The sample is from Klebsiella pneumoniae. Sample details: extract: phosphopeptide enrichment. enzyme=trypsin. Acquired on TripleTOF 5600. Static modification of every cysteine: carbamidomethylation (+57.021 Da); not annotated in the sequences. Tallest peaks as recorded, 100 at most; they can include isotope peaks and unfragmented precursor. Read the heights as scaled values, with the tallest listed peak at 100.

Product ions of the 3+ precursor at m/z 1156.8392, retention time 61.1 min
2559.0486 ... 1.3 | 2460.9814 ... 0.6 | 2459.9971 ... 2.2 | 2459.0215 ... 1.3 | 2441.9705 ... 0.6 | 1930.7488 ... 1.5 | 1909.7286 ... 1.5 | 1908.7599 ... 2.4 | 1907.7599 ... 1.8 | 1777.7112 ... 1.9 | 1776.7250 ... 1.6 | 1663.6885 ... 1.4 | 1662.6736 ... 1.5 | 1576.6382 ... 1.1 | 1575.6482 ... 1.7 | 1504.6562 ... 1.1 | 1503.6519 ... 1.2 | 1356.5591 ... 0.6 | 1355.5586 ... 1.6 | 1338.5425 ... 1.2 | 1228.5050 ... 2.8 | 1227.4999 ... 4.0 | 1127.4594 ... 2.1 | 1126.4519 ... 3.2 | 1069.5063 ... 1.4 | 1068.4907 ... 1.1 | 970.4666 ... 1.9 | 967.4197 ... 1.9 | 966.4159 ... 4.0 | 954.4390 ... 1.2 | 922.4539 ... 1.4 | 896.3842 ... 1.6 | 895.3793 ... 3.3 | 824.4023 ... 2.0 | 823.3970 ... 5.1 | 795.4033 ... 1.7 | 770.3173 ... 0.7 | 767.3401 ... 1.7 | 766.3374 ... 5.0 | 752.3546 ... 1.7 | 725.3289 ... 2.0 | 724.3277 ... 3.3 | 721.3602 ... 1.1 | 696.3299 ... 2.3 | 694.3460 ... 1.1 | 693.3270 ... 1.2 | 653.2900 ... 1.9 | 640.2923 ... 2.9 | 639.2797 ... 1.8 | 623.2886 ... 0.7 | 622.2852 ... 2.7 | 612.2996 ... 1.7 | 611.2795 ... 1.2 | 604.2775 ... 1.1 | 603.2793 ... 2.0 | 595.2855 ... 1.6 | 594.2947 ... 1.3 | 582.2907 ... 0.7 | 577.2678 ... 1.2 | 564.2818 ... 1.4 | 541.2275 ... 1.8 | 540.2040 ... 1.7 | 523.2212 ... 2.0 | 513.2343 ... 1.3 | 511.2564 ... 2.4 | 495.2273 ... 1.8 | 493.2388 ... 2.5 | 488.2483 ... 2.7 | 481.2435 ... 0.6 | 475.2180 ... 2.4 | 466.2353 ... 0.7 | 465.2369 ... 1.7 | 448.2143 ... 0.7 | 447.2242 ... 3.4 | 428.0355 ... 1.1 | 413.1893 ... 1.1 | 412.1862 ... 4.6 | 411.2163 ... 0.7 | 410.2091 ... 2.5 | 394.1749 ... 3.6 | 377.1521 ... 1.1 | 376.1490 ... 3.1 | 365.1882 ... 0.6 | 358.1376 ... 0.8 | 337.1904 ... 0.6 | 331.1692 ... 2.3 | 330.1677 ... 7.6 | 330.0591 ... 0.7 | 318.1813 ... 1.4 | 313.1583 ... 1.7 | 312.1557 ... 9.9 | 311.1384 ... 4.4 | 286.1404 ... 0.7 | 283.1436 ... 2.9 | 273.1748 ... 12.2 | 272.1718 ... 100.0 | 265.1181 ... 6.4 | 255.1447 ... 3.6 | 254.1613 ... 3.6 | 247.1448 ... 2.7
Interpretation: VETYFVALDETGHVMNSGYQTCAEYDTDPR (confident)
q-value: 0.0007
Peaks accounted for:
y(2): 272.1718
y(2) 13C: 273.1748
b(3)-H2O: 312.1557
b(3): 330.1677
internal-TY: 265.1181
y(6): 766.3374
internal-TYF: 412.1862
internal-YF: 311.1384
y(8): 966.4159
y(10): 1227.4999
y(2)-NH3: 255.1447
internal-TYF-H2O: 394.1749
y(2)-H2O: 254.1613
y(7): 895.3793
y(9): 1126.4519
b(5): 640.2923
internal-YF-CO: 283.1436
y(10) 13C: 1228.5050
y(4): 488.2483
b(5)-H2O: 622.2852
internal-FV: 247.1448
internal-YFV: 410.2091
b(4): 493.2388
internal-TYFV: 511.2564
b(4)-H2O: 475.2180
y(16) 13C: 1908.7599
b(3) 13C: 331.1692
y(9) 13C: 1127.4594
y(5): 603.2793
y(8) 13C: 967.4197
internal-ETYF: 541.2275
y(16): 1907.7599
y(13): 1575.6482
y(6) 13C: 767.3401
b(3)-H2O 13C: 313.1583
a(4): 465.2369
y(15): 1776.7250
y(7) 13C: 896.3842
y(11): 1355.5586
y(14): 1662.6736
y(14) 13C: 1663.6885
internal-FVA: 318.1813
y(11)-NH3: 1338.5425
y(5) 13C: 604.2775
internal-TYF 13C: 413.1893
y(13) 13C: 1576.6382
b(6)-H2O: 721.3602
internal-YFV 13C: 411.2163
b(5)-H2O 13C: 623.2886
y(11) 13C: 1356.5591
internal-YFVA: 481.2435